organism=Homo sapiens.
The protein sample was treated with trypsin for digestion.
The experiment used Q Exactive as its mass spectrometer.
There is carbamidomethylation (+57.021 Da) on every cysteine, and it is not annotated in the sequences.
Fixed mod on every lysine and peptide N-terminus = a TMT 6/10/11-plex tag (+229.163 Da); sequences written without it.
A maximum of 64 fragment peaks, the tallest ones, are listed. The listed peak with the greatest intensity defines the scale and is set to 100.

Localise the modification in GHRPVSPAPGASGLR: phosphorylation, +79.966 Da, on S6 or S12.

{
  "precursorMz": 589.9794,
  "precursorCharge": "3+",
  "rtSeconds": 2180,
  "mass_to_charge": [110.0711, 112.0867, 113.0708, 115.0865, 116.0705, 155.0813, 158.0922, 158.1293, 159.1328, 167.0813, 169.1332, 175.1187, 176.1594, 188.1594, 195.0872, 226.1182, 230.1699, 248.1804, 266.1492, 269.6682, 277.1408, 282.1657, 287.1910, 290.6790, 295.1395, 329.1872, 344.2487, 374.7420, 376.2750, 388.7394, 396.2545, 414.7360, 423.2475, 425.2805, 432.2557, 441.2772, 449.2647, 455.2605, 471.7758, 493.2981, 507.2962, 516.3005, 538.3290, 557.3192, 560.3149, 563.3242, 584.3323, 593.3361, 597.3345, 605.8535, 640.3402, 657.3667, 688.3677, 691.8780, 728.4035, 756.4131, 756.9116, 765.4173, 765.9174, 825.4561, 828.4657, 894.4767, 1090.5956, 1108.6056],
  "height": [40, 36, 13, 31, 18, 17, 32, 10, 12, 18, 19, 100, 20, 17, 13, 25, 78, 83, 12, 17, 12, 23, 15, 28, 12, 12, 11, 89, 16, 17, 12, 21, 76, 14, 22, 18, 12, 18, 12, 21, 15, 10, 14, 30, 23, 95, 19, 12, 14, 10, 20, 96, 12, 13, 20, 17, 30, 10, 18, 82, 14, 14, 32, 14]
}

Fits S6, not S12: y6 at 560.3149, y7 at 657.3667 and y9 at 825.4561. S6 carries the modification: GHRPVS(ph)PAPGASGLR.

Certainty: confident
Assigned peaks:
110.0711  Imm-H
112.0867  Imm-R-NH3
155.0813  int PG
158.0922  y1-NH3
175.1187  y1
226.1182  int APG
230.1699  cleaved tag
266.1492  int PAP
282.1657  b3-NH3++
287.1910  b1
290.6790  b3++
329.1872  y7++
388.7394  b5++
396.2545  a2
423.2475  b6-H3PO4++
432.2557  y4
471.7758  b7-H3PO4++
507.2962  b8-H3PO4++
557.3192  p-H3PO4+++
560.3149  y6
563.3242  b3-NH3
584.3323  b10-H3PO4++
640.3402  y7-NH3
657.3667  y7
691.8780  b13-H3PO4++
728.4035  y8
825.4561  y9
894.4767  y10-H3PO4
1090.5956  y12-H3PO4